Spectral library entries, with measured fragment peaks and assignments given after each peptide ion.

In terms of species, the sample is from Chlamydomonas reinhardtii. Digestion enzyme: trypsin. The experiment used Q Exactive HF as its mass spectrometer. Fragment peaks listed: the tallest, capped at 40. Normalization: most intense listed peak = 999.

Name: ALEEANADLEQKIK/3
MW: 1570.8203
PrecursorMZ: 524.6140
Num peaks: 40
110.072 106
129.102 278 y1-H2O+
136.076 106
147.113 131 y1+
157.134 428 a2+
163.123 113
175.119 149
178.053 342
210.025 947
231.096 98
234.146 107
243.134 102
245.127 121
251.150 125
272.171 99
295.067 98
301.115 141 internal-NAD
388.291 150 y3+
427.023 252
502.235 110
505.279 373
516.349 186 y4+
546.269 98
551.259 320
591.348 370
631.326 102
645.391 303 y5+
664.328 151
672.349 103
674.389 105
727.382 144
751.365 209
758.471 482 y6+
779.290 161
801.443 348
830.460 207
832.460 372
873.493 999 y7+
944.521 273
1058.585 457 y9+
ID confidence: 99%